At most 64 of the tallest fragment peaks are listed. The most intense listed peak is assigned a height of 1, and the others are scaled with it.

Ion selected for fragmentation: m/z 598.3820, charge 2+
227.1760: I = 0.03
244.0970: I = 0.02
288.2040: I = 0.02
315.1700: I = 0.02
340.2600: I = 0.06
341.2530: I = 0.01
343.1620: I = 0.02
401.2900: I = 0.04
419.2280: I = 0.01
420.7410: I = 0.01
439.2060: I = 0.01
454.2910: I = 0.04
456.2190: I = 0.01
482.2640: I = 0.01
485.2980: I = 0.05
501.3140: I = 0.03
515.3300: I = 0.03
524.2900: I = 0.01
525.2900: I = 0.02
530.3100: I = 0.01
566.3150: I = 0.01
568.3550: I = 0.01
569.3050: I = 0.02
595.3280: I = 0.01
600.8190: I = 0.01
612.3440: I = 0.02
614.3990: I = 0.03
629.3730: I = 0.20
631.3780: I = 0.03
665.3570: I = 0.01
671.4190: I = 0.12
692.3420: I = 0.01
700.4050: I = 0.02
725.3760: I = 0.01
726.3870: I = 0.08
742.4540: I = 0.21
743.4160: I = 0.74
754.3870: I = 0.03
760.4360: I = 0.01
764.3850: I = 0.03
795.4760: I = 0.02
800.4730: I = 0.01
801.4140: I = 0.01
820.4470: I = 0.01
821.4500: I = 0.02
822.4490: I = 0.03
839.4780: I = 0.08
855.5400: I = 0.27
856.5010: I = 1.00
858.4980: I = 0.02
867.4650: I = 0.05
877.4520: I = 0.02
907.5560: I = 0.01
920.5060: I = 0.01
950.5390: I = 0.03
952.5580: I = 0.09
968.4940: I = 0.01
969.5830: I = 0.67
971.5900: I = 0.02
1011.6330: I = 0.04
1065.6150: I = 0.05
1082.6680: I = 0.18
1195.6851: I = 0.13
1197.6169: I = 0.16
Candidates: {"ILILNNNLLR": "confident"}
Modifications: none; Formula: C54H98N16O14; Bonds covered: 8 of 9; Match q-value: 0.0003; Protein: SLIT and NTRK-like protein 1 (Slitrk1, Q810C1); Location: 475-484; Protein's organism: Mus musculus
Fragment assignments: y7 (856.5010), y6 (743.4160), y8 (969.5830), y5 (629.3730), y9 (1082.6680), y8-NH3 (952.5580), y6-NH3 (726.3870), y7-NH3 (839.4780), b3 (340.2600), y8++ (485.2980), y3 (401.2900), b2 (227.1760), y4 (515.3300), y5-NH3 (612.3440), y2 (288.2040), b7 (795.4760), internal-LNNN (456.2190)
Another precursor seems to contribute: DAGVIAGLNVLR/2 at m/z 599.35, with b4 (343.1620), y4 (501.3140), y5 (614.3990), y6 (671.4190), y7 (742.4540), y8 (855.5400), y10 (1011.6330)

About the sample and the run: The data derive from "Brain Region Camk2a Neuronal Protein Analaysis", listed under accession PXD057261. The analysed material came from Mus musculus. Conditions of this sample: extract: BONCAT-labelled protein enrichment (DBCO beads). The peptides come from proteins digested with trypsin. Instrument of acquisition: timsTOF Pro.